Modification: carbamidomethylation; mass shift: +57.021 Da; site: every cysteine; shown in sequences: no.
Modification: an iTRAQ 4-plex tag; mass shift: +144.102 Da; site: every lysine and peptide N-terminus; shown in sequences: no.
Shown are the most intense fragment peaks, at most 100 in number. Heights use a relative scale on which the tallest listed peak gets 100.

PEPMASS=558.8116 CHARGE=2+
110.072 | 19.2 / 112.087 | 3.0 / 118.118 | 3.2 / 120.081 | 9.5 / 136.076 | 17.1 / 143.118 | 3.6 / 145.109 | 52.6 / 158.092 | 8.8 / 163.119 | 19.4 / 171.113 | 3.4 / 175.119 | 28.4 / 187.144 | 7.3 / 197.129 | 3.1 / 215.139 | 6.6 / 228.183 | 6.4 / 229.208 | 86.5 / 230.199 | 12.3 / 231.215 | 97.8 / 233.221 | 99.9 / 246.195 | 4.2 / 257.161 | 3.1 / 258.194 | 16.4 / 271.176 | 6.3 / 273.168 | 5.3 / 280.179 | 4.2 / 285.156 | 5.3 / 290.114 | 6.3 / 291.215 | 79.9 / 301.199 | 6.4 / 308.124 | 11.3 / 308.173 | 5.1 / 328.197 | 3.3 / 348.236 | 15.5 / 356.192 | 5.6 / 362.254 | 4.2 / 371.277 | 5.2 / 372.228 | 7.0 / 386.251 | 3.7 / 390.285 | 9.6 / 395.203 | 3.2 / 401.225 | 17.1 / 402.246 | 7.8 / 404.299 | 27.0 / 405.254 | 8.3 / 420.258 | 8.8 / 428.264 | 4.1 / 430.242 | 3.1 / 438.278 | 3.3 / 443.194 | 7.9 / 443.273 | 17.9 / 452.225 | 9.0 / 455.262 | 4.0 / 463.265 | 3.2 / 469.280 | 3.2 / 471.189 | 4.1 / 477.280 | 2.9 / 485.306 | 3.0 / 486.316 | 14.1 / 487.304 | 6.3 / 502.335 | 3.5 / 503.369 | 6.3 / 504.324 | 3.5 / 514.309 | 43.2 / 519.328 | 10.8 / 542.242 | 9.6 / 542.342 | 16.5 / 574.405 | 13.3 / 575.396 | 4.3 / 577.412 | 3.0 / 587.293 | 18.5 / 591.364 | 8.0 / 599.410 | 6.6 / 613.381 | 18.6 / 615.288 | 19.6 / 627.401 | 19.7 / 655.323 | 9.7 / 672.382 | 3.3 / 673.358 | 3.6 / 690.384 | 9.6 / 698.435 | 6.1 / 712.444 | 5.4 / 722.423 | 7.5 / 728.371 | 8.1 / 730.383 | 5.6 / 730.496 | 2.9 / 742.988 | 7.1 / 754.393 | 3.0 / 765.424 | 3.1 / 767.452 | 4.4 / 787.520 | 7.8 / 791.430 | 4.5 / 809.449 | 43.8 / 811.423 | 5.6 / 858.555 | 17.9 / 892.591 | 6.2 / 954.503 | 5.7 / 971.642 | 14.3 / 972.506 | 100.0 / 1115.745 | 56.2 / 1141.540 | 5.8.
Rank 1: YSGYITLR
Estimated probability: 0.90
Elemental formula: C49[13C]3H81N12[15N]O14
Calculated monoisotopic mass: 1115.6097 Da
Error: -0.9 ppm
Cleavages seen: 6 of 7
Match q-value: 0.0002
Residues whose order the peaks leave open: T6-L7
Annotation:
112.087,immonium R-NH3
136.076,immonium Y
145.109,tag ion
158.092,y1-NH3
175.119,y1
271.176,y2-NH3
280.179,a1
308.173,b1
372.228,y3-NH3
395.203,b2
452.225,b3
485.306,y4-NH3
502.335,y4
587.293,a4
615.288,b4
722.423,y6
728.371,b5
791.430,y7-H2O
809.449,y7
Apparently also in the isolation window: LAGGVAVIK, charge 2, m/z 558.37; its peaks: y1 291.215, b3 386.251, y2 404.299, b4 443.273, y3 503.369, b5 542.342, y4 574.405, b6 613.381, b7 712.444, y6 730.496, y8 858.555

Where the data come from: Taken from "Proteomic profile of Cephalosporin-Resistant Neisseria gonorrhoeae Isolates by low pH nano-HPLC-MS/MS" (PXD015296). The sample analysed here came from Neisseria gonorrhoeae. Digestion: trypsin. The experiment used Q Exactive as its mass spectrometer.